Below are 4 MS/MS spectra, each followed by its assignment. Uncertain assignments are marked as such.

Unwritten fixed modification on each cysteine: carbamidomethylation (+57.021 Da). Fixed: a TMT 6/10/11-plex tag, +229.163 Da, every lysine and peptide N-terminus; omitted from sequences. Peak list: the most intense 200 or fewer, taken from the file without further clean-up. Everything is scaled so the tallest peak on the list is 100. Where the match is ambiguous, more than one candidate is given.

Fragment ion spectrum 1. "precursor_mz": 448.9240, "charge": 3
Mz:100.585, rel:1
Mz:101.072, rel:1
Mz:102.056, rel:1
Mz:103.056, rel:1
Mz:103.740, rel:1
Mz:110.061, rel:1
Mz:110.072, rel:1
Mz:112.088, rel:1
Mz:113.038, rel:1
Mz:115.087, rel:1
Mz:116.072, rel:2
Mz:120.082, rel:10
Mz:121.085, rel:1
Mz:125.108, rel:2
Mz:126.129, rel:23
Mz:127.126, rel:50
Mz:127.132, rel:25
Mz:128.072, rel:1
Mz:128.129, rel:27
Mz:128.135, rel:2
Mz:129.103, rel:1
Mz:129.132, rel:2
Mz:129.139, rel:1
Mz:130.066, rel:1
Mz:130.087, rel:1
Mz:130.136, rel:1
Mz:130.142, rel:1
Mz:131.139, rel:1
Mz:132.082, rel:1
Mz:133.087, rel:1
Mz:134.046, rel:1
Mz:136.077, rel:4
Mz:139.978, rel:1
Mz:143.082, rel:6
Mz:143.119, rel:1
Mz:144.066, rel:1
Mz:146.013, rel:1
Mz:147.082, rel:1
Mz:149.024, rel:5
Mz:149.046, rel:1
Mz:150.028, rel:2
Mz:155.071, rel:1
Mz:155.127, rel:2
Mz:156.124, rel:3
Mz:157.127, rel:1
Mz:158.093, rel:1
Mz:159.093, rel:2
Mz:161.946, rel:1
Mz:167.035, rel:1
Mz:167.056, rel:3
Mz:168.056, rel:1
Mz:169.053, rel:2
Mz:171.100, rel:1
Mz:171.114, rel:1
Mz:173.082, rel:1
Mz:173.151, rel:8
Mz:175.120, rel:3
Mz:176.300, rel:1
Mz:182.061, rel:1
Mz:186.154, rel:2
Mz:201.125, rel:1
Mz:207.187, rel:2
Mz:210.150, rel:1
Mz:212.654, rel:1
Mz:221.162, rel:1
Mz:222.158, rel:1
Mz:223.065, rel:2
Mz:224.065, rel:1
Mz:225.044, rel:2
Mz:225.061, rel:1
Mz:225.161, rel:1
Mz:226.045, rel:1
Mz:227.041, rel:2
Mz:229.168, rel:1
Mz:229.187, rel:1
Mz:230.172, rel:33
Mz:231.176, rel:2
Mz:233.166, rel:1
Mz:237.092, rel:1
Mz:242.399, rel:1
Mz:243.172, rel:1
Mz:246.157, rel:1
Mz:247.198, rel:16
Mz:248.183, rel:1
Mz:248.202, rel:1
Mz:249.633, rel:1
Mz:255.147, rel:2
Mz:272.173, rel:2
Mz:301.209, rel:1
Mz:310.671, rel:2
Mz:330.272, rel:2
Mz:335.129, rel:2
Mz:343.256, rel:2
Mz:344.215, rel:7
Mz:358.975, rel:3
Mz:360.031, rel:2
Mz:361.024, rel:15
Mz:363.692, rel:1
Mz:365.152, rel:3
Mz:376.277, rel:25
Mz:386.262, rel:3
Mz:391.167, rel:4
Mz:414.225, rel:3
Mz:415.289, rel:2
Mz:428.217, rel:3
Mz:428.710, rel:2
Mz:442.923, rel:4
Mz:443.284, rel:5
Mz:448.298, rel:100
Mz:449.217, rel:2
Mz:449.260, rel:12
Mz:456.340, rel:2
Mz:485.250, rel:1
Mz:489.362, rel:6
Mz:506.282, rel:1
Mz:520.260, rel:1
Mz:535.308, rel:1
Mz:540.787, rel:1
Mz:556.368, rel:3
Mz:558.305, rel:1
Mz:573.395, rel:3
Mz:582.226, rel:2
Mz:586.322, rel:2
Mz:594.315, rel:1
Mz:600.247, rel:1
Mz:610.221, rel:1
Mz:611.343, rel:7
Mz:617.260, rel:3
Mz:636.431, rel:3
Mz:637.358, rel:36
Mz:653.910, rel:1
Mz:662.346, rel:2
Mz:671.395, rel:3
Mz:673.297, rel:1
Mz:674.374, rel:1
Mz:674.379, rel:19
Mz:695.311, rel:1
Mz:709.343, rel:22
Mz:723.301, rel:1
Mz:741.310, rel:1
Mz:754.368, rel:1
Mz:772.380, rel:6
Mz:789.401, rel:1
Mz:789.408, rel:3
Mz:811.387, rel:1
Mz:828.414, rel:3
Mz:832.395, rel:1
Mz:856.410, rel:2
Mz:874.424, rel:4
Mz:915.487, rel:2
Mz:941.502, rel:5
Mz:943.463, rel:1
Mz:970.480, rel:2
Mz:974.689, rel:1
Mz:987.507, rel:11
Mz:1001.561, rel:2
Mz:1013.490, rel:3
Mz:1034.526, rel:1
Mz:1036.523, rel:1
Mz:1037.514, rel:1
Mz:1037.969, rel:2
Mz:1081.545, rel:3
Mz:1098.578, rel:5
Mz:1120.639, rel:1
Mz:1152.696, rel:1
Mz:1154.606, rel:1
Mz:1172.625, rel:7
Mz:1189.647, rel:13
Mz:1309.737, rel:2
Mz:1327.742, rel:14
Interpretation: NVLDFLK with a calcium ion in place of two protons (+37.947 Da); the site is not settled
ID confidence: probable, 90%
Matched peaks:
120.082: imm(F)
121.085: imm(F) M+1
126.129: tag reporter
127.126: tag reporter
127.132: tag reporter
128.129: tag reporter
128.135: tag reporter
129.132: tag reporter
129.139: tag reporter
130.136: tag reporter
130.142: tag reporter
131.139: tag reporter
230.172: tag ion
231.176: tag ion M+1
344.215: b1
376.277: y1
415.289: a2
442.923: precursor-H2O^3
443.284: b2
489.362: y2
556.368: b3
636.431: y3
709.343: b4
772.380: y4-NH3
789.408: y4
828.414: a5
856.410: b5
1001.561: y6

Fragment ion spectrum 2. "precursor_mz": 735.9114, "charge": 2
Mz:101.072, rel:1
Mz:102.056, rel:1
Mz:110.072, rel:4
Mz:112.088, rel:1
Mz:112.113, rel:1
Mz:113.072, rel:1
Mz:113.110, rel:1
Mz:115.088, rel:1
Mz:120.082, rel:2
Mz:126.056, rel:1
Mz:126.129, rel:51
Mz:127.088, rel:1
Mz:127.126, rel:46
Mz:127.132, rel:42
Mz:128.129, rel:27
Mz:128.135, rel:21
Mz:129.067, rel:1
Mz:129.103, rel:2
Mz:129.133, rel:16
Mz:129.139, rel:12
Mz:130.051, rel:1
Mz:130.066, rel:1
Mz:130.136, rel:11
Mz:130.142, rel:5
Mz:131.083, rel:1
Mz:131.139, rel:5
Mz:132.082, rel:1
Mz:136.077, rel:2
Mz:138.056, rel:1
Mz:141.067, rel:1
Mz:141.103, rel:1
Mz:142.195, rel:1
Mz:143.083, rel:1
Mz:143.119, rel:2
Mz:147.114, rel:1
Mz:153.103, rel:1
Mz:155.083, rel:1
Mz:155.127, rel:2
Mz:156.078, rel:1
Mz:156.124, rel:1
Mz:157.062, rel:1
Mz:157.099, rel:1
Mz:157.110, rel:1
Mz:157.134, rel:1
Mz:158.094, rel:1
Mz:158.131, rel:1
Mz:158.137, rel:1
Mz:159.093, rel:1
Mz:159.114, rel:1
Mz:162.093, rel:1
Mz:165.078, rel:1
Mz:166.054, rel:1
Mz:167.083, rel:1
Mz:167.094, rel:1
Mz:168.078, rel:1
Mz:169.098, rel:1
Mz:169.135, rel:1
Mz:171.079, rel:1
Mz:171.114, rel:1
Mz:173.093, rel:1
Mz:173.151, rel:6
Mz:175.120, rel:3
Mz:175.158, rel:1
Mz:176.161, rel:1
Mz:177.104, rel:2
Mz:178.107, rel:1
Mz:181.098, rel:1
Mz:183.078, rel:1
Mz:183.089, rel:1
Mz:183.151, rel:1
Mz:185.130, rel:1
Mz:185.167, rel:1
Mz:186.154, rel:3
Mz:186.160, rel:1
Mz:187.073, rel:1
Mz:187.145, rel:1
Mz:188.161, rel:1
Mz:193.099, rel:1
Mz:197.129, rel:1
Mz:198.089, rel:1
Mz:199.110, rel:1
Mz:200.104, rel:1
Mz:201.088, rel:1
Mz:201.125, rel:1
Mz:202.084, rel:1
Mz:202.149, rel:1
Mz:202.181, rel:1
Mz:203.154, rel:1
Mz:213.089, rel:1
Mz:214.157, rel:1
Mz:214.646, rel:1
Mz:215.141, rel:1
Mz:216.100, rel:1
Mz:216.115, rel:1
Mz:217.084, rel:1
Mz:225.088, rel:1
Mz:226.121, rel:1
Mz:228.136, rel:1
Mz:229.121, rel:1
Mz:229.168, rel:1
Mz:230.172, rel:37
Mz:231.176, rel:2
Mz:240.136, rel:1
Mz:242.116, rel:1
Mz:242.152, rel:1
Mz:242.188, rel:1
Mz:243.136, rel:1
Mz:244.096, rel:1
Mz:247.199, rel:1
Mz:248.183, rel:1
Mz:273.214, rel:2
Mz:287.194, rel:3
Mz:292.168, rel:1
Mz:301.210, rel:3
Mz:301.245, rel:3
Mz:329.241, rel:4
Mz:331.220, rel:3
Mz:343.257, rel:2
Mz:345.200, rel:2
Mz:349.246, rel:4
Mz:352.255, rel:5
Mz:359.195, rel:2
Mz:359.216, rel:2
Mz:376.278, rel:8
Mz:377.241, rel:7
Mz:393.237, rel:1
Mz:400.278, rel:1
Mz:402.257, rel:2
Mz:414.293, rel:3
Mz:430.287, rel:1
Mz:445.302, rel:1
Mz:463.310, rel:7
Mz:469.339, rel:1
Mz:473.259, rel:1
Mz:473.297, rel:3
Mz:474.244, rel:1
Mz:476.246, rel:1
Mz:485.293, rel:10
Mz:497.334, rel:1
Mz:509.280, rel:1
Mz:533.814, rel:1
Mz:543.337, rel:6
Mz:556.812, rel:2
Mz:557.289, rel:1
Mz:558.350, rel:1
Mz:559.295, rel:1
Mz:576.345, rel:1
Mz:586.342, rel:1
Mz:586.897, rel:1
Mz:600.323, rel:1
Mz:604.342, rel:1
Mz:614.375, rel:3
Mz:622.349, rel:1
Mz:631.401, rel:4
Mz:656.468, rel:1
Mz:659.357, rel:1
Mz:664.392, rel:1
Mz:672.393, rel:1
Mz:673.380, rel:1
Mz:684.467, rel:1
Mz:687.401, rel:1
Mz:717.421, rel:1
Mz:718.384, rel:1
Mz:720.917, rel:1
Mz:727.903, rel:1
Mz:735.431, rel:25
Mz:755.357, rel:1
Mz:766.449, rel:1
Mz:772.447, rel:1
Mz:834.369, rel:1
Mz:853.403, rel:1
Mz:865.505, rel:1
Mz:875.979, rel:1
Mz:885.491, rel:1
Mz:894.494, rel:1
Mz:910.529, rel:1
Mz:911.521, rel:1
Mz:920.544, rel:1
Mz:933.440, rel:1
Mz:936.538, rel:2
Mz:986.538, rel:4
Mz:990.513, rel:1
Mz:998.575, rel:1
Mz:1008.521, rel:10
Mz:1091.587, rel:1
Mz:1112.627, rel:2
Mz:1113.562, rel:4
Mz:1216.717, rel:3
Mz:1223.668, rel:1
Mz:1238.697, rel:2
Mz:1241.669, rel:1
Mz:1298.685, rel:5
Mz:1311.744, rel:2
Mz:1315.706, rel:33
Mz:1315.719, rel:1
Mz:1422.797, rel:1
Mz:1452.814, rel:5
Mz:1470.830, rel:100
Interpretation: ENISVVDSK, carrying a sodium ion in place of a proton (+21.982 Da) at an undetermined site
ID confidence: uncertain, 40%
Matched peaks:
102.056: imm(E)
126.129: tag reporter
127.126: tag reporter
127.132: tag reporter
128.129: tag reporter
128.135: tag reporter
129.133: tag reporter
129.139: tag reporter
130.136: tag reporter
130.142: tag reporter
131.139: tag reporter
230.172: tag ion
231.176: tag ion M+1
331.220: a1
359.216: b1
376.278: y1
445.302: y2-H2O
463.310: y2
473.259: b2
556.812: y8^2
558.350: a3
586.342: b3
600.323: y3
673.380: b4
772.447: b5
885.491: y6
990.513: b7-H2O
998.575: y7
1008.521: b7
1112.627: y8
1470.830: precursor

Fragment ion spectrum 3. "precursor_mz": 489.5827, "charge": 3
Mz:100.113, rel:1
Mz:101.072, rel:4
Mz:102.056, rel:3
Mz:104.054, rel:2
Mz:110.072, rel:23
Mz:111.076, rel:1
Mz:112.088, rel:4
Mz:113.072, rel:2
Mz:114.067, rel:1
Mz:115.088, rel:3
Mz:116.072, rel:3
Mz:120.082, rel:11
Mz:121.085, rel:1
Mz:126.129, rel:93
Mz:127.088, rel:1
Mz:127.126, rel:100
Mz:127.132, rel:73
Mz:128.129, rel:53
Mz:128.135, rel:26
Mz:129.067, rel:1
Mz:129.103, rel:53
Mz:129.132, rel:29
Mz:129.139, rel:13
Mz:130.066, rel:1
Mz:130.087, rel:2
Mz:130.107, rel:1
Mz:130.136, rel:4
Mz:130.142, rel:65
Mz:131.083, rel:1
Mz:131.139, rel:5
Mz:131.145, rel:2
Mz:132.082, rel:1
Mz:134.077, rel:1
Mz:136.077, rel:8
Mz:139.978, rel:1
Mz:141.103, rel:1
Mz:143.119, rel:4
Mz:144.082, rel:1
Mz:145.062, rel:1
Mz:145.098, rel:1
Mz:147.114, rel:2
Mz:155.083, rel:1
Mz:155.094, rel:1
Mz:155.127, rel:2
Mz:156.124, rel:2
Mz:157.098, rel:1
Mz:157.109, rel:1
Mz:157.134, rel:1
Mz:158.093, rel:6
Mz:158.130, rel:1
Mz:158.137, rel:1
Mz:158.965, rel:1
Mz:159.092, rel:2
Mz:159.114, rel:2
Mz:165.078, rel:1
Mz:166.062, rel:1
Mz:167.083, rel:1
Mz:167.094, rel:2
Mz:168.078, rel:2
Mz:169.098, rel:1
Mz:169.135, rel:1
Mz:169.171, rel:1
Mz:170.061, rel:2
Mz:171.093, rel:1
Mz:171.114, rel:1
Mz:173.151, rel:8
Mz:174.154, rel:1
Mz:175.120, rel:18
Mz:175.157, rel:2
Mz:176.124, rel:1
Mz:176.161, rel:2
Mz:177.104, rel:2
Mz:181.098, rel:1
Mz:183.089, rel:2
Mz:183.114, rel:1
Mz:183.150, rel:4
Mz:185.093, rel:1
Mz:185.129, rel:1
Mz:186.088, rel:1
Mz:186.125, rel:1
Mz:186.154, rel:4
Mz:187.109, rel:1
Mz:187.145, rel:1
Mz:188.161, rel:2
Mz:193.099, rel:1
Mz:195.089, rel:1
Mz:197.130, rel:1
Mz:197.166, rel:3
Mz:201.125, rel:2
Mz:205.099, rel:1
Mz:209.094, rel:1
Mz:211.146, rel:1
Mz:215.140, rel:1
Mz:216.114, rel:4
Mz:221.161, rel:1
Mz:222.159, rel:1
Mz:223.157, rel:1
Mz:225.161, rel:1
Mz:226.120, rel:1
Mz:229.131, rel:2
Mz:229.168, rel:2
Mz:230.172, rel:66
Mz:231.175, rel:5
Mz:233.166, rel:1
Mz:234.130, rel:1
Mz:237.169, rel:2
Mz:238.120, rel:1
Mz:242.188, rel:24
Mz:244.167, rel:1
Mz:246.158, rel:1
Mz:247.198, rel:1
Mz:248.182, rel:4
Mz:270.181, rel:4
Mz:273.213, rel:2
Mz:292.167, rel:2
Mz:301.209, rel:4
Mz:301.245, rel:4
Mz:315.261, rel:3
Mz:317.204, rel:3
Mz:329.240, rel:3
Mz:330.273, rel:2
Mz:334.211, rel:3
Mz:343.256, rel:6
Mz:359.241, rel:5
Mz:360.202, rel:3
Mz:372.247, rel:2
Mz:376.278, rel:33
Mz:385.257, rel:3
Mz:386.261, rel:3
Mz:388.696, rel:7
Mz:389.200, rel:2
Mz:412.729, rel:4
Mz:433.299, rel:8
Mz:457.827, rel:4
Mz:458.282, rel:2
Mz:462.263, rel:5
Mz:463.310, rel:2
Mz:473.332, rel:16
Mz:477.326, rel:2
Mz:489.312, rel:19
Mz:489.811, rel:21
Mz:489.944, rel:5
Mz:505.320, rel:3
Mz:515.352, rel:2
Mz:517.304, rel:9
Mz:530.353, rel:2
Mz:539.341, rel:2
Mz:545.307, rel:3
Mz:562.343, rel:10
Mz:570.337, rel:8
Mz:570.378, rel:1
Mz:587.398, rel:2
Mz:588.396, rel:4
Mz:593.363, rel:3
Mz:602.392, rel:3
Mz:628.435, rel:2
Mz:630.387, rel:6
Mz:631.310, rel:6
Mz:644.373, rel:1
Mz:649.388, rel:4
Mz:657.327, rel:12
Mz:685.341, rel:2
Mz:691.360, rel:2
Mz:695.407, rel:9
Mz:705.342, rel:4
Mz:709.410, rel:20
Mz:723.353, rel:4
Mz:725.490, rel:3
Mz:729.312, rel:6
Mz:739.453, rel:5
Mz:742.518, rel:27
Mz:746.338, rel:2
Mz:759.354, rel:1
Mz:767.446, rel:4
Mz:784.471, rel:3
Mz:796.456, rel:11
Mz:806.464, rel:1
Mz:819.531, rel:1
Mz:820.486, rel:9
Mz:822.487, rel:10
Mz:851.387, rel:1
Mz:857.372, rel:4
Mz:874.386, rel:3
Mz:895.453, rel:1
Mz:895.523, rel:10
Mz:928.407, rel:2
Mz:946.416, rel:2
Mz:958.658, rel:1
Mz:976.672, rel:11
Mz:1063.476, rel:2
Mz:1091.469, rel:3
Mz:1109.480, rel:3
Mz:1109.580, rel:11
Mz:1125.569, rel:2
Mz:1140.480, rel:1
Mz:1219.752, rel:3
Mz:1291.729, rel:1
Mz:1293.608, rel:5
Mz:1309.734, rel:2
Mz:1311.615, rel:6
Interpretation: AAFGDQAYK plus a calcium ion in place of two protons (+37.947 Da), site not determined
ID confidence: uncertain, 40%
Matched peaks:
101.072: imm(Q)
120.082: imm(F)
121.085: imm(F) M+1
126.129: tag reporter
127.126: tag reporter
127.132: tag reporter
128.129: tag reporter
128.135: tag reporter
129.132: tag reporter
129.139: tag reporter
130.136: tag reporter
130.142: tag reporter
131.139: tag reporter
131.145: tag reporter
136.077: imm(Y)
230.172: tag ion
231.175: tag ion M+1
273.213: a1
301.209: b1
372.247: b2
376.278: y1
539.341: y2
729.312: b5
857.372: b6
874.386: y5-NH3
928.407: b7
1063.476: a8
1091.469: b8

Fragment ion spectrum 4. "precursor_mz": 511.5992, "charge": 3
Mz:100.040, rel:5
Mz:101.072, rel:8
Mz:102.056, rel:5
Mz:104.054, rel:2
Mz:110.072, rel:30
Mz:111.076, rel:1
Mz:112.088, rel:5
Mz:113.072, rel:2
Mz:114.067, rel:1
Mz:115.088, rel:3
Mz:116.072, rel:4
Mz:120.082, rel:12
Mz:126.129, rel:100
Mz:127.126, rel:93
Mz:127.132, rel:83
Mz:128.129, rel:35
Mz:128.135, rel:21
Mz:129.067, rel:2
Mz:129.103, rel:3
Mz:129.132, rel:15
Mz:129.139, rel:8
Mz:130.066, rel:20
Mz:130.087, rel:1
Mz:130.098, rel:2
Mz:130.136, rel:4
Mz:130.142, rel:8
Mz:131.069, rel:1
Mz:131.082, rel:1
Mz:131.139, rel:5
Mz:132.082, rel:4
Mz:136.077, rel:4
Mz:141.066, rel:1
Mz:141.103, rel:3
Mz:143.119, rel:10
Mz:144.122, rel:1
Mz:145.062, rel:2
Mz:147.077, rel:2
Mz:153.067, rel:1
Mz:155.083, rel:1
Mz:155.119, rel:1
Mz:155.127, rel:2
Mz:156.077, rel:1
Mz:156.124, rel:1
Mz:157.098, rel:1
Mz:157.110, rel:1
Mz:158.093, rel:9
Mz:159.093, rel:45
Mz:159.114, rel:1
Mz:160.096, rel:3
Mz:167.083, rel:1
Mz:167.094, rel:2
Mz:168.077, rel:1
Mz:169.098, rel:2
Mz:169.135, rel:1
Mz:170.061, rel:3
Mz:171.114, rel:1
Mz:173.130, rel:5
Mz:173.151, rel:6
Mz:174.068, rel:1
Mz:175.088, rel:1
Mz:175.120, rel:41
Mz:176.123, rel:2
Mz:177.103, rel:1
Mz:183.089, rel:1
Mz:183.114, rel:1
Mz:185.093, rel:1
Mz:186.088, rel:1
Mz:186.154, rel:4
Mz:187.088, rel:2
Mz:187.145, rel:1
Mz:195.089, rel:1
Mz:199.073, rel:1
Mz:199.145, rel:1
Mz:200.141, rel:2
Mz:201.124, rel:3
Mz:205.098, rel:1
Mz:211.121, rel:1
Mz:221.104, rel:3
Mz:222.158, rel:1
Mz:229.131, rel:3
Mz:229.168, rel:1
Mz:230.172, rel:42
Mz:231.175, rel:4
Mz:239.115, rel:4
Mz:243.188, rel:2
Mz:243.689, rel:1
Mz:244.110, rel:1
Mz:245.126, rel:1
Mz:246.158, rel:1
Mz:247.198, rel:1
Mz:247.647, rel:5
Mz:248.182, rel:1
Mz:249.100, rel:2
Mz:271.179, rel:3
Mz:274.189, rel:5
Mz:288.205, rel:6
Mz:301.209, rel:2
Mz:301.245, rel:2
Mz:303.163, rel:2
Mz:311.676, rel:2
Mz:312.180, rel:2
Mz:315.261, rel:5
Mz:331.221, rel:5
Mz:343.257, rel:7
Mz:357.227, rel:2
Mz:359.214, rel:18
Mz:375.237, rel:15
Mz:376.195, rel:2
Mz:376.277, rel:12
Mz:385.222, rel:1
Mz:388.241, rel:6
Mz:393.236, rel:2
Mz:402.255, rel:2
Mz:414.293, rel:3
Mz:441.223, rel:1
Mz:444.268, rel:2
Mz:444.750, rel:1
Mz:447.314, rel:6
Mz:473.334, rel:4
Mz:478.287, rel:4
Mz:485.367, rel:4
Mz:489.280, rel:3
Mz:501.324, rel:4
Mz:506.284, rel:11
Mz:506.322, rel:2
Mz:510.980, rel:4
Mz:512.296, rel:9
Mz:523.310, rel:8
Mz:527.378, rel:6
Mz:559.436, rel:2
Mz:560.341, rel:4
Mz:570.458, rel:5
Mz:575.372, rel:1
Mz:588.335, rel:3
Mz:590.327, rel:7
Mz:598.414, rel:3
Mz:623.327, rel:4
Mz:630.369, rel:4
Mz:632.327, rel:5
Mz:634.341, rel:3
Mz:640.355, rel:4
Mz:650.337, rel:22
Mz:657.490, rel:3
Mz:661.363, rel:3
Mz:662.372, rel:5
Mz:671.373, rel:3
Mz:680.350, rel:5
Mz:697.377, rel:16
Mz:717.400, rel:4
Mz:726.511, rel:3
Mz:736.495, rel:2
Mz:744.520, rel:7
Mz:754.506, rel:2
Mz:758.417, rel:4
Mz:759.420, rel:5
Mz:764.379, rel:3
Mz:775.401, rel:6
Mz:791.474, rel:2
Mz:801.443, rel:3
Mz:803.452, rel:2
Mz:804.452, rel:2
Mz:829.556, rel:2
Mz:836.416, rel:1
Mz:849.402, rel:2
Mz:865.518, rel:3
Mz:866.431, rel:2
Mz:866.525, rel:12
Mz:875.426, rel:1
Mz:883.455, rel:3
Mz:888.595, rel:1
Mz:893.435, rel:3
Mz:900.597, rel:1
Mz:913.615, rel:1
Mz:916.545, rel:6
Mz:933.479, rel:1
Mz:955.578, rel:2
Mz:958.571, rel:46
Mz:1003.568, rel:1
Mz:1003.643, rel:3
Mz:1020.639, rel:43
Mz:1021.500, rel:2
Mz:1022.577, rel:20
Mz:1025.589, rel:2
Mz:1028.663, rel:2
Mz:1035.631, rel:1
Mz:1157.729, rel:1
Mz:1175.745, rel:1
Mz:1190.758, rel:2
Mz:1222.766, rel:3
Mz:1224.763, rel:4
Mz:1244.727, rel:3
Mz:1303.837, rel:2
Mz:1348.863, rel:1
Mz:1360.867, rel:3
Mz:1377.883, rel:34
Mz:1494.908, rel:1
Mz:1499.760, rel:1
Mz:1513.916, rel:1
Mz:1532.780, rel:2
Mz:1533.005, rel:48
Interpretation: unknown

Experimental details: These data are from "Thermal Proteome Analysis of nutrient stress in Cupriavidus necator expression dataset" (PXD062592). The sample comes from Cupriavidus necator H16. The peptides come from proteins digested with trypsin. The mass spectrometer was Q Exactive. Processing: isotope clusters collapsed and converted to charge 1; other peaks left as measured.